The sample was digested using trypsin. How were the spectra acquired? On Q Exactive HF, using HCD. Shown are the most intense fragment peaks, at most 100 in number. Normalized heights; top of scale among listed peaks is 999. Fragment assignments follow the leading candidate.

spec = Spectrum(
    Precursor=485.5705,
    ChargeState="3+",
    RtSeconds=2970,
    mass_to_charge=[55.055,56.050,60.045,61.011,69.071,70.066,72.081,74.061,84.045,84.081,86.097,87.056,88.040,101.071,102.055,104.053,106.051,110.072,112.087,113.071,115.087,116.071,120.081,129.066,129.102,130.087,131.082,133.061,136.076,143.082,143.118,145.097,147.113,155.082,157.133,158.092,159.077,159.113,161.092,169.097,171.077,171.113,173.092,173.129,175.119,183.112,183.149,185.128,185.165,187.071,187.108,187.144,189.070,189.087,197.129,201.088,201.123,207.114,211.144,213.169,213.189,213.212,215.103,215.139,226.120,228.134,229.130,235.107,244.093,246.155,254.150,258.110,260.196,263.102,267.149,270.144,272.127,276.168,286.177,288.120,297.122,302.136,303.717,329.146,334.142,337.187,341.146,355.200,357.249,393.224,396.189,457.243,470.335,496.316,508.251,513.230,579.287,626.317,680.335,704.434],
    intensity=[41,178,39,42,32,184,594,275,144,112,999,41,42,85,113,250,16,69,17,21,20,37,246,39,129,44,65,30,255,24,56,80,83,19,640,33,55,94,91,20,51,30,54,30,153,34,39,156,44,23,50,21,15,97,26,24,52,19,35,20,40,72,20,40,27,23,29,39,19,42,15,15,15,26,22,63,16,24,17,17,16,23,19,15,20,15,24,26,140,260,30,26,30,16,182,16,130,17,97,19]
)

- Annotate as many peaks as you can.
  - y1, 175.119
- y2, 246.155
- y3, 393.224
- y4, 508.251
- y5, 579.287
- y6, 680.335
- b2, 185.128
- b3, 286.177
- y1-NH3, 158.092
- y2-NH3, 229.130
- b4-H2O, 355.200
- b7-H2O, 626.317
- a2, 157.133
- internal-TA-CO, 145.097
- internal-TA-H2O, 155.082
- internal-AD-CO, 159.077
- internal-SV-CO, 159.113
- internal-TS-CO, 161.092
- internal-SV-H2O, 169.097
- internal-TS-H2O, 171.077
- internal-TA, 173.092
- internal-AD, 187.071
- internal-SV, 187.108
- internal-IT-CO, 187.144
- internal-GM, 189.070
- internal-TS, 189.087
- internal-IT-H2O, 197.129
- internal-VD, 215.103
- internal-IT, 215.139
- internal-DF-CO, 235.107
- internal-DF, 263.102
- internal-TAD, 288.120
- internal-SVD, 302.136
- internal-ADF, 334.142
- imm(S), 60.045
- imm(V), 72.081
- imm(T), 74.061
- imm(L/I), 86.097
- imm(D), 88.040
- imm(M), 104.053
- imm(R-NH3), 112.087
- imm(F), 120.081

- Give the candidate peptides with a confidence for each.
  AITSVDGMTADFAR (confident)